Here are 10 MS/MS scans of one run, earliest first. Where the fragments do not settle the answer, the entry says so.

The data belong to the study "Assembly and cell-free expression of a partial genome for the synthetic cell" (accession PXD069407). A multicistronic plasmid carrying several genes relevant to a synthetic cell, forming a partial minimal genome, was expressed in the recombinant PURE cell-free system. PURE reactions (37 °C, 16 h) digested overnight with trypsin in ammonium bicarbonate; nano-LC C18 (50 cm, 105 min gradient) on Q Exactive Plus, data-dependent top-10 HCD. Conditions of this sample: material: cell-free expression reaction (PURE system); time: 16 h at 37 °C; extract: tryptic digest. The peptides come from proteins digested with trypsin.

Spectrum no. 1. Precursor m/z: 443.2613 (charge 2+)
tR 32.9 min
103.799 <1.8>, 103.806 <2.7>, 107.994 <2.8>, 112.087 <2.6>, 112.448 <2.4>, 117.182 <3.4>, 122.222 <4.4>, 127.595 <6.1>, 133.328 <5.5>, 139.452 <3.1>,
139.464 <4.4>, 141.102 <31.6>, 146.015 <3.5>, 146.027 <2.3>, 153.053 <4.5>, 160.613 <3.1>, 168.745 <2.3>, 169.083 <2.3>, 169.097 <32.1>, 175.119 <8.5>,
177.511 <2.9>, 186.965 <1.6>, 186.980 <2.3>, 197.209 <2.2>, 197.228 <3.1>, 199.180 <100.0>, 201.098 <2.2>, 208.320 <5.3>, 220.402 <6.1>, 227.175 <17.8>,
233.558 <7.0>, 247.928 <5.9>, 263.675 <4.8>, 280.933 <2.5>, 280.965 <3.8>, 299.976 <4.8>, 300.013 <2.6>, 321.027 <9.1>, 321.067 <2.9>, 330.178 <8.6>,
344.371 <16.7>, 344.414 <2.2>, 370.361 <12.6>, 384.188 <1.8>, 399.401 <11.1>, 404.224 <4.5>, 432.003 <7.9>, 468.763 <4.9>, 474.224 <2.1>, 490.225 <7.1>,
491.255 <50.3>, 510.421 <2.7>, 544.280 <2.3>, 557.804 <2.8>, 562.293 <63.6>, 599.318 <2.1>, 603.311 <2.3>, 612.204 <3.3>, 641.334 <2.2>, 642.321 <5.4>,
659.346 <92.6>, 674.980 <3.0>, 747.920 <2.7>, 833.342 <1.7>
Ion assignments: 175.119 (y1 +R), 404.224 (y3 +QT), 491.255 (y4 +S), 562.293 (y5 +A), 659.346 (y6 +P), 330.178 (y6++), 227.175 (b2 +IL), 544.280 (y5-H2O), 641.334 (y6-H2O), 642.321 (y6-NH3), 199.180 (a2), 141.102 (int PA-CO), 169.097 (int PA), 384.188 (int PASQ), 112.087 (imm(R-NH3))
Assignment: ILPASQTR
How sure: firm, 99%
Backbone bonds with an ion: 5 of 7; Peptide ends: one end was not made by the enzyme; Stretches of unproven order: Q6-T7

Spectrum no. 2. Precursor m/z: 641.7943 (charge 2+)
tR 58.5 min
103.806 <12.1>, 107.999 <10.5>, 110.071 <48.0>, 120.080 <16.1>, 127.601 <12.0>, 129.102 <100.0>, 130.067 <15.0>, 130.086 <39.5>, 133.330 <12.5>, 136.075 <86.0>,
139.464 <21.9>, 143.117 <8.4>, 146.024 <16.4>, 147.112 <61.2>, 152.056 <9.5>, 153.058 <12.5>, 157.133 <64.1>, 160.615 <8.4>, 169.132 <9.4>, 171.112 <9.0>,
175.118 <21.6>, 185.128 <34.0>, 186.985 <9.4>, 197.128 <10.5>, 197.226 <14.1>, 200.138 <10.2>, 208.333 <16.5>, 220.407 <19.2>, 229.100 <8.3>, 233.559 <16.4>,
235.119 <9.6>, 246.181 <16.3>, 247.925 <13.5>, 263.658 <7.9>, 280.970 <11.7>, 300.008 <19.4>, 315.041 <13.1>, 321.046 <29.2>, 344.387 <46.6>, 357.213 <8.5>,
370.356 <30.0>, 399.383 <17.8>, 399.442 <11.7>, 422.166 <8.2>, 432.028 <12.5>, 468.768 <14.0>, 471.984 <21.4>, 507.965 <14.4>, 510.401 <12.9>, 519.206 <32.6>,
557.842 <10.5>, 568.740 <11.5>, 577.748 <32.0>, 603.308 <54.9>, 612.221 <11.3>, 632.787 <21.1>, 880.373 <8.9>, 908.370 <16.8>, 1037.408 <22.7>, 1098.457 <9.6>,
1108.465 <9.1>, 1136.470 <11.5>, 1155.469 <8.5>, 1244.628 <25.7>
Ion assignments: 147.112 (y1 +K), 246.181 (y2 +V), 1098.457 (y10), 185.128 (b2 +AL), 908.370 (b9), 1037.408 (b10 +E), 1136.470 (b11 +V), 129.102 (y1-H2O), 130.086 (y1-NH3), 357.213 (y3-H2O), 157.133 (a2), 880.373 (a9), 632.787 (precursor-H2O++)
Assignment: ALEEAGAEVEVK, carrying a calcium ion in place of two protons (+37.947 Da) at an undetermined site
How sure: speculative, 30%

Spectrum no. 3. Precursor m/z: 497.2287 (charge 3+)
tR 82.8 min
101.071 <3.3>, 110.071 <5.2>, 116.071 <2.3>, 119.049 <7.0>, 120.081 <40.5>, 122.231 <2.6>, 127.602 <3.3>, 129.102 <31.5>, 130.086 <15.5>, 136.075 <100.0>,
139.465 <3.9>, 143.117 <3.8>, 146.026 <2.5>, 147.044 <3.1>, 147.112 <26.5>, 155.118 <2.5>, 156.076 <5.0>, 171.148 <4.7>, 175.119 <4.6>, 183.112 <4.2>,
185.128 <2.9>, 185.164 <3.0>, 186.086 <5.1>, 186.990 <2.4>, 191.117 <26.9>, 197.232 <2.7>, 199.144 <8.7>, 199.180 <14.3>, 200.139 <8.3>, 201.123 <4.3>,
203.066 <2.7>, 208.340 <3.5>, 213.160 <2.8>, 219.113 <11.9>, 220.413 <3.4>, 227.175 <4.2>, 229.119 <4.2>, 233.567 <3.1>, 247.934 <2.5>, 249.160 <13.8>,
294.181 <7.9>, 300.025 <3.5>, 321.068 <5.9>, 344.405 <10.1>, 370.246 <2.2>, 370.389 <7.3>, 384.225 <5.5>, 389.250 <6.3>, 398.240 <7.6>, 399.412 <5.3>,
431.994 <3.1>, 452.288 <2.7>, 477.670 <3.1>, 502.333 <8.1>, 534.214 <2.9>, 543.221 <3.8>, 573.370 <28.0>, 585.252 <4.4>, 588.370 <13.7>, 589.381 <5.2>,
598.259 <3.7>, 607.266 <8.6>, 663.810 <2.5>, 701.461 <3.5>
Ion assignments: 147.112 (y1 +K), 607.266 (y11++), 663.810 (y12++ +L), 129.102 (y1-H2O), 130.086 (y1-NH3), 598.259 (y11-H2O++), 249.160 (a2), 136.075 (imm(Y))
Assignment: YLGGEELTEAEIK and a calcium ion in place of two protons (+37.947 Da), position not fixed by the fragments
How sure: speculative, 30%

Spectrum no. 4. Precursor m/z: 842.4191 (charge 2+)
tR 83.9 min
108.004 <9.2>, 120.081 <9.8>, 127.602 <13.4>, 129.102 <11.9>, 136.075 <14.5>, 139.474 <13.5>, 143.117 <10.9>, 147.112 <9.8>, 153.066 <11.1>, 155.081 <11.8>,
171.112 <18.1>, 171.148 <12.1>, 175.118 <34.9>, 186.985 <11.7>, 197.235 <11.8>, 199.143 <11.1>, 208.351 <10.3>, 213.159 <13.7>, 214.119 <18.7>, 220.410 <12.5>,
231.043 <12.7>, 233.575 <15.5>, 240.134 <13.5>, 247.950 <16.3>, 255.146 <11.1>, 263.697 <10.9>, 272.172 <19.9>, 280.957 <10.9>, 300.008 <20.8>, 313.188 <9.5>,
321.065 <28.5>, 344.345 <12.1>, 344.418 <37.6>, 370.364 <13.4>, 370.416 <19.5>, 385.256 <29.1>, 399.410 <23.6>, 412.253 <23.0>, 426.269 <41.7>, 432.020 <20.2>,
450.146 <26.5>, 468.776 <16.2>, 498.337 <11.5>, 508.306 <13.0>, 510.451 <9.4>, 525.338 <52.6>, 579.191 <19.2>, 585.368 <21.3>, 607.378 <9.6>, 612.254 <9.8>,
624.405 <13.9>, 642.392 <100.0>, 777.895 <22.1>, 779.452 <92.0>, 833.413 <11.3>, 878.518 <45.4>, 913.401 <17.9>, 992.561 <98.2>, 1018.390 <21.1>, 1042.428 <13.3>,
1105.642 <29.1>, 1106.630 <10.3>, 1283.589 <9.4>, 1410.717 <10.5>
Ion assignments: 175.118 (y1 +R), 272.172 (y2 +P), 385.256 (y3 +L), 498.337 (y4 +L), 585.368 (y5 +S), 642.392 (y6 +G), 779.452 (y7 +H), 878.518 (y8 +V), 992.561 (y9 +N), 1105.642 (y10 +I), 171.112 (b2 +LG), 579.191 (b3 +C(+305.07)), 1042.428 (b7), 255.146 (y2-NH3), 313.188 (y6-NH3++), 143.117 (a2), 833.413 (precursor-H2O++), 214.119 (int NV)
Assignment: LGC(+305.07)INVHGSLLPR
How sure: good, 90%
Backbone bonds with an ion: 11 of 12; Stretches of unproven order: L1-G2

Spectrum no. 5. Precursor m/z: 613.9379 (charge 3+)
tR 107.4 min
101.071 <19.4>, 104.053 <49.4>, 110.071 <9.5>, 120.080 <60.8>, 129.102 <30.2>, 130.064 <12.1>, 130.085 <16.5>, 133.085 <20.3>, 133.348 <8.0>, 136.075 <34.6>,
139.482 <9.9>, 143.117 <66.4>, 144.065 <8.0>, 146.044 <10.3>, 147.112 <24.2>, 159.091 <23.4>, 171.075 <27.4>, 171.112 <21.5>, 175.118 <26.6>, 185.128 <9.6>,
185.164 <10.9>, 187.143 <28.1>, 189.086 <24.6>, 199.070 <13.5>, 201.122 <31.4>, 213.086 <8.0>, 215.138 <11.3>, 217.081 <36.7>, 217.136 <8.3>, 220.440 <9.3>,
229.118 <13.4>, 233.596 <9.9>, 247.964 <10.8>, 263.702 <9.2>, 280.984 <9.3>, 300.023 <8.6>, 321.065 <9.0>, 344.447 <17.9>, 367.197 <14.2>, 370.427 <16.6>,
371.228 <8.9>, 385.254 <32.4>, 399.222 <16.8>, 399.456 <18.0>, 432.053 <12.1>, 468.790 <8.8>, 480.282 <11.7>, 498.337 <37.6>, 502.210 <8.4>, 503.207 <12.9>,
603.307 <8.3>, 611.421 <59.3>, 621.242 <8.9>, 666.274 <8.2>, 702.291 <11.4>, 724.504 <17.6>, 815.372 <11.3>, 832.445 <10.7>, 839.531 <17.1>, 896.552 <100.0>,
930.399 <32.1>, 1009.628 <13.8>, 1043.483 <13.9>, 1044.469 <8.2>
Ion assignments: 147.112 (y1 +K), 367.197 (y3 +GY), 480.282 (y4 +L), 702.291 (y5 +C(+119.00)), 815.372 (y6 +I), 930.399 (y7 +D), 1043.483 (y8 +I), 503.207 (b4), 666.274 (b5 +Y), 129.102 (y1-H2O), 130.085 (y1-NH3), 101.071 (imm(Q)), 104.053 (imm(M)), 136.075 (imm(Y)), 159.091 (imm(W))
Assignment: MGQWYMIDIC(+119.00)LGYK
How sure: good, 90%
Backbone bonds with an ion: 9 of 13; Stretches of unproven order: M1-W4, G12-Y13

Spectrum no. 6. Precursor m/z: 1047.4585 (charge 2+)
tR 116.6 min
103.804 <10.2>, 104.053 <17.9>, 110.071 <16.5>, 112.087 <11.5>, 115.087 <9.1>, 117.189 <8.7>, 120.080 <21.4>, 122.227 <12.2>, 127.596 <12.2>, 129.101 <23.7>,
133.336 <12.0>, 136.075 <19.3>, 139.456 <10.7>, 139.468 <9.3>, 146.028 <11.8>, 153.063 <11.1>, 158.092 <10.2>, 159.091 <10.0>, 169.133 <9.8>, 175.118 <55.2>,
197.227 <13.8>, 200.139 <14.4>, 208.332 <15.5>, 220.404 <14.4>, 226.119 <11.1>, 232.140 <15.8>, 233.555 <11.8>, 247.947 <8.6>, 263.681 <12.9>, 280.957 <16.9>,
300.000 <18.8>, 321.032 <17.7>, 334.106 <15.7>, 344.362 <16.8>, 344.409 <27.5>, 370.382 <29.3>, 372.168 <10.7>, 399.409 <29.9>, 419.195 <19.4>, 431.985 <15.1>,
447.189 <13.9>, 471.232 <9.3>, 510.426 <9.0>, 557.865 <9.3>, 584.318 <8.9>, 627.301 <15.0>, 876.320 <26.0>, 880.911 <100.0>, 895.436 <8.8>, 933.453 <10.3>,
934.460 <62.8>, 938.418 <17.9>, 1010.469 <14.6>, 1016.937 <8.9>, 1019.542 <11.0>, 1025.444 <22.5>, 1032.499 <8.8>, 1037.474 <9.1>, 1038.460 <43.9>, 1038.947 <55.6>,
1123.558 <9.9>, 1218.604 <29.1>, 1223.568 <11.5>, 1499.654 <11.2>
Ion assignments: 175.118 (y1 +R), 232.140 (y2 +G), 933.453 (y8), 1218.604 (y10 +WV), 880.911 (y14++), 938.418 (y15++ +D), 334.106 (b3 +MSD), 447.189 (b4 +I), 876.320 (b7 +MFE(+21.98)), 158.092 (y1-NH3), 1499.654 (y12-NH3), 419.195 (a4), 1038.460 (precursor-H2O++), 1038.947 (precursor-NH3++), 104.053 (imm(M)), 112.087 (imm(R-NH3)), 120.080 (imm(F)), 159.091 (imm(W))
Assignment: MSDIMFEWVTQNIMNGR plus a sodium ion in place of a proton (+21.982 Da), site not determined
How sure: speculative, 25%

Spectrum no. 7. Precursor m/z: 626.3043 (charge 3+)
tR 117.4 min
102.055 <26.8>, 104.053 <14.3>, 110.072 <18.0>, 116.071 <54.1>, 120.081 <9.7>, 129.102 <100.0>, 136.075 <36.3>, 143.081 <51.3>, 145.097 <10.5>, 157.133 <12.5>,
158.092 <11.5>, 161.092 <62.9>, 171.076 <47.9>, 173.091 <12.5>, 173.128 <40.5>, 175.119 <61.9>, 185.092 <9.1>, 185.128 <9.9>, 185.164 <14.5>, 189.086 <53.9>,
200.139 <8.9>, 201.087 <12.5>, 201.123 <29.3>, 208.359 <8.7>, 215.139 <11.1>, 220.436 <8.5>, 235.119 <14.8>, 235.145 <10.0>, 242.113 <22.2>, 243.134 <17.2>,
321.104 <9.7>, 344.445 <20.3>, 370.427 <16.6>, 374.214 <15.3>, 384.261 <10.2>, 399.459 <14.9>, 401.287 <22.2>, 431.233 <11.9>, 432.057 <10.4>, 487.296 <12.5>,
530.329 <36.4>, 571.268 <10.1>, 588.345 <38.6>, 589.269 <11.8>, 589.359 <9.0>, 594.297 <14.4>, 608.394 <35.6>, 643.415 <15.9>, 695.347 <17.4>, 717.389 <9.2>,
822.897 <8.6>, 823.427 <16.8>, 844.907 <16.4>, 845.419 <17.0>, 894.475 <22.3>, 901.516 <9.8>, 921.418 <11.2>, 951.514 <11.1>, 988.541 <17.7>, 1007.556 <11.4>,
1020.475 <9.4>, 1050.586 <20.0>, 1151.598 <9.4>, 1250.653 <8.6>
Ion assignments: 175.119 (y1 +R), 374.214 (y3 +AQ), 487.296 (y4 +L), 588.345 (y5 +T), 717.389 (y6 +E), 901.516 (y8 +AL), 988.541 (y9 +S), 1151.598 (y10 +Y), 1250.653 (y11 +V), 844.907 (y15++), 189.086 (b2 +ST), 158.092 (y1-NH3), 171.076 (b2-H2O), 242.113 (b3-H2O), 161.092 (a2), 102.055 (imm(E)), 136.075 (imm(Y))
Assignment: STAESIVYSALETLAQR + a calcium ion in place of two protons (+37.947 Da) (site open)
How sure: good, 90%

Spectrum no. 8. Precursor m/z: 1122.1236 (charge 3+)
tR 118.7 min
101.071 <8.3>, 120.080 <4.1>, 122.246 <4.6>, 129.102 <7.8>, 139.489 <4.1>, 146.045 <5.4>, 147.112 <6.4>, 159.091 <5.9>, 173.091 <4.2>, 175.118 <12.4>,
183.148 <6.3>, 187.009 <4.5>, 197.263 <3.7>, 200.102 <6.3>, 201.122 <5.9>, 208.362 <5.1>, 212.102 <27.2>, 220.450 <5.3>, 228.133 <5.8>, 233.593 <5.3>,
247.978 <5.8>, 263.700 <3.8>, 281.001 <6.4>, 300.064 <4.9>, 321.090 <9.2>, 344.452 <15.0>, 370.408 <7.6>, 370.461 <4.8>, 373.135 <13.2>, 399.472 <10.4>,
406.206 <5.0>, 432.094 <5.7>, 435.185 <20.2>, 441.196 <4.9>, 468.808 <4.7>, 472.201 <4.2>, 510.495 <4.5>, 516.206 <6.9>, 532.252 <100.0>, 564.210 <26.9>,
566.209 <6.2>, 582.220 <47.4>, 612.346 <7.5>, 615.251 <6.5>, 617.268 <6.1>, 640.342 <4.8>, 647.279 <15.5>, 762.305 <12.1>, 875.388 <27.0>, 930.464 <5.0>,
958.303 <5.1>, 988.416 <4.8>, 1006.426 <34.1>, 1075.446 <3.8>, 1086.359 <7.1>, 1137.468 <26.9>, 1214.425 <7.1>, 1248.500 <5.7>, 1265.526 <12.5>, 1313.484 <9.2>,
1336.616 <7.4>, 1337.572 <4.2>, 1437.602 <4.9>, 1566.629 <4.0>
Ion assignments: 175.118 (y1 +R), 532.252 (y4 +PEM), 647.279 (y5 +D), 762.305 (y6 +D), 875.388 (y7 +L), 1006.426 (y8 +M), 1137.468 (y9 +M), 1265.526 (y10 +Q), 1437.602 (y12 +TA), 958.303 (b5), 1086.359 (b6 +Q), 1214.425 (b7 +Q), 1313.484 (b8 +V), 988.416 (y8-H2O), 1248.500 (y10-NH3), 173.091 (int TA), 200.102 (int AQ), 228.133 (int QV), 373.135 (int QED), 441.196 (int LDDP), 472.201 (int VQED), 101.071 (imm(Q)), 120.080 (imm(F)), 159.091 (imm(W))
Assignment: C(+305.07)FTDWQQVQEDIETAQMMLDDPEMR
How sure: good, 85%
Backbone bonds with an ion: 13 of 24; Stretches of unproven order: C1-W5, Q9-E13, T14-A15, P22-M24

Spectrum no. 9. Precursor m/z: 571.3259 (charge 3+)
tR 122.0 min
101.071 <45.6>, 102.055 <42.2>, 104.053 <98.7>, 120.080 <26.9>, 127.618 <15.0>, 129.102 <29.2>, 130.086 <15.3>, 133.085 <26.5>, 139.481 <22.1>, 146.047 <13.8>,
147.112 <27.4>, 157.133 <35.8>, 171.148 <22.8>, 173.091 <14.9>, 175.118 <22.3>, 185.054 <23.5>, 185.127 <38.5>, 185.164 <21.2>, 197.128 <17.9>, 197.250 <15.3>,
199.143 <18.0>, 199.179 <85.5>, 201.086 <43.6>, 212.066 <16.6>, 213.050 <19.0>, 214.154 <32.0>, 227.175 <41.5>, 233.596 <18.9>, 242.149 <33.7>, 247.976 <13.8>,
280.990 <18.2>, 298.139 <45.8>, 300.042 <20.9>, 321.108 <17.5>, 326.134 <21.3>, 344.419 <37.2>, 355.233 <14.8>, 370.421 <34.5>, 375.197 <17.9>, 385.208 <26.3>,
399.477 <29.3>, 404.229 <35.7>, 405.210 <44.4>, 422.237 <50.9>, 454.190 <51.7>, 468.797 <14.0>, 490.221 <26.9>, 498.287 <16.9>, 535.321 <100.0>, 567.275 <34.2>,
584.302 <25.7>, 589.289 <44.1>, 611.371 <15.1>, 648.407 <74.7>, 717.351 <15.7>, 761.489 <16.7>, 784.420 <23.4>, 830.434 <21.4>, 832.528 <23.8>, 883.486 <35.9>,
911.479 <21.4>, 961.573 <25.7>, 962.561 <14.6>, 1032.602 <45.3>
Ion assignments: 147.112 (y1 +K), 422.237 (y3 +QF), 535.321 (y4 +I), 648.407 (y5 +L), 761.489 (y6 +L), 832.528 (y7 +A), 961.573 (y8 +E), 1032.602 (y9 +A), 213.050 (b2 +N(-17.03)D), 326.134 (b3 +I), 454.190 (b4 +Q), 567.275 (b5 +I), 129.102 (y1-H2O), 130.086 (y1-NH3), 404.229 (y3-H2O), 405.210 (y3-NH3), 185.054 (a2), 298.139 (a3), 355.233 (int IQI), 385.208 (int IAEA), 101.071 (imm(Q)), 102.055 (imm(E)), 120.080 (imm(F))
Assignment: N(-17.03)DIQIIAEALLIQFK
How sure: fair, 70%

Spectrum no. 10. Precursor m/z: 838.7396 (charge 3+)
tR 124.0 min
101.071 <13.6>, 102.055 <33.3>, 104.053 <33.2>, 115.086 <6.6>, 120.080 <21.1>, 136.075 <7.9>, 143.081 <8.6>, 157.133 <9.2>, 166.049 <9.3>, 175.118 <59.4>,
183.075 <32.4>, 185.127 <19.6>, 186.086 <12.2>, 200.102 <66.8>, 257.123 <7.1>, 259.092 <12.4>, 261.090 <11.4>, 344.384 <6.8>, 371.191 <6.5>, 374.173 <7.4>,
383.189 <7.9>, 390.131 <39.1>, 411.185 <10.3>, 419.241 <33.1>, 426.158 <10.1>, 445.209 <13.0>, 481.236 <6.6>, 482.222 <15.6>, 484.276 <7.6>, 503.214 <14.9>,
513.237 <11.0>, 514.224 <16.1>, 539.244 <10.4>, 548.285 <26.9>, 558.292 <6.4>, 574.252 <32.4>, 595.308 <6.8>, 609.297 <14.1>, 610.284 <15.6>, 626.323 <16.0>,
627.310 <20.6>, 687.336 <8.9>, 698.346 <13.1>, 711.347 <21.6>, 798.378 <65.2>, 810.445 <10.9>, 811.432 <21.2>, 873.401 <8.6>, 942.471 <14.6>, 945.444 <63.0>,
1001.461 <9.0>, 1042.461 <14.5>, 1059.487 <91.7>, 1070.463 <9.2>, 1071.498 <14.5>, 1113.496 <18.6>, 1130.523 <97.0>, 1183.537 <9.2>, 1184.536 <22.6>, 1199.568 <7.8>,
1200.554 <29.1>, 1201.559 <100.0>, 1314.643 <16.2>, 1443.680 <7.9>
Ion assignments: 175.118 (y1 +R), 419.241 (y3 +MI), 548.285 (y4 +E), 711.347 (y5 +Y), 798.378 (y6 +S), 945.444 (y7 +F), 1059.487 (y8 +N), 1130.523 (y9 +A), 1201.559 (y10 +A), 1314.643 (y11 +I), 1443.680 (y12 +E), 200.102 (b2 +AQ), 514.224 (b5 +QN(+0.98)A), 627.310 (b6 +I), 698.346 (b7 +A), 811.432 (b8 +L), 942.471 (b9 +M), 1071.498 (b10 +E), 1200.554 (b11 +E), 1042.461 (y8-NH3), 1113.496 (y9-NH3), 1184.536 (y10-NH3), 183.075 (b2-NH3), 426.158 (b4-NH3), 609.297 (b6-H2O), 610.284 (b6-NH3), 1183.537 (b11-NH3), 115.086 (int AA-CO), 143.081 (int AA), 157.133 (int AI-CO), 185.127 (int AI), 186.086 (int AN), 257.123 (int QQ), 259.092 (int EE), 261.090 (int ME), 371.191 (int N(+0.98)AIA), 374.173 (int LME), 390.131 (int MEE), 445.209 (int ALME), 503.214 (int LMEE), 101.071 (imm(Q)), 102.055 (imm(E)), 104.053 (imm(M)), 120.080 (imm(F)), 136.075 (imm(Y))
Assignment: AQQN(+0.98)AIALMEEIAANFSYEMIR
How sure: good, 85%
Lower-ranked matches: AQQ(+0.98)NAIALMEEIAANFSYEMIR (speculative, 15%)
Backbone bonds with an ion: 17 of 21; Stretches of unproven order: A1-Q2, Q3-A5, M20-I21